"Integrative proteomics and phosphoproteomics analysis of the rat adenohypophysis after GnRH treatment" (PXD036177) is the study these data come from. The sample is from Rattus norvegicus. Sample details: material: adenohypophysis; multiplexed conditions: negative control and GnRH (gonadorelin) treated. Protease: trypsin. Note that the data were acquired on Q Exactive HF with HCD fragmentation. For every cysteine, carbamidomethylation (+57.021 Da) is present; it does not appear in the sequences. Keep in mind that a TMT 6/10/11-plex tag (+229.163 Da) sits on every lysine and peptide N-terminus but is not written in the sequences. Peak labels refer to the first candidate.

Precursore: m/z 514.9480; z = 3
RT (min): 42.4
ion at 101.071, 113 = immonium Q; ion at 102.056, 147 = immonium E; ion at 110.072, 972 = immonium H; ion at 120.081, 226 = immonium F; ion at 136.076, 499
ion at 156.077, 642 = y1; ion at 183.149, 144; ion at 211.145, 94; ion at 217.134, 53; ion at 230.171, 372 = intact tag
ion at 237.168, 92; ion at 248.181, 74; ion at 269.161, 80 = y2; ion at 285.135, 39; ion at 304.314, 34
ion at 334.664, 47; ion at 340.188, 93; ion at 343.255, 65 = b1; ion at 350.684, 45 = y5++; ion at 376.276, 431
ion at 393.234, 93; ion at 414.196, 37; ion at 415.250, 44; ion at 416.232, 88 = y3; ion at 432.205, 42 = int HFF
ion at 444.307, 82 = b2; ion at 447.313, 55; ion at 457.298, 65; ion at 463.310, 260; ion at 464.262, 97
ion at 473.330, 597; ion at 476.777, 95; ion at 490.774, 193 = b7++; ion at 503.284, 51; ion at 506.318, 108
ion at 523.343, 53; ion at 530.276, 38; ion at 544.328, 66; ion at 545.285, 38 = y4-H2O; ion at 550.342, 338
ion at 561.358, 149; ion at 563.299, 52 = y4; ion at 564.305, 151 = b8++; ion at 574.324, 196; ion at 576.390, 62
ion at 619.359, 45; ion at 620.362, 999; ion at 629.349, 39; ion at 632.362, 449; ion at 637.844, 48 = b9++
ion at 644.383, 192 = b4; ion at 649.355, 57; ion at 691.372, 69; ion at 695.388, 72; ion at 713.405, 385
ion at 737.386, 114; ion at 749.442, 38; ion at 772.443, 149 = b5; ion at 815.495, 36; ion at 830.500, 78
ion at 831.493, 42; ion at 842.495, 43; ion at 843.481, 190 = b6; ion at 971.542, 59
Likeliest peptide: LTAEQAHFFLH
Conf.: 99%
Calculated mass: 1541.8194 Da; Mass error: +1.8 ppm; Share of listed intensity explained: 37%; Protein match: Laminin subunit alpha-5 (Lama5, F1MAN8); Position in protein: 1179-1189; Protein's organism: Rattus norvegicus; Stretches of unproven order: A3-E4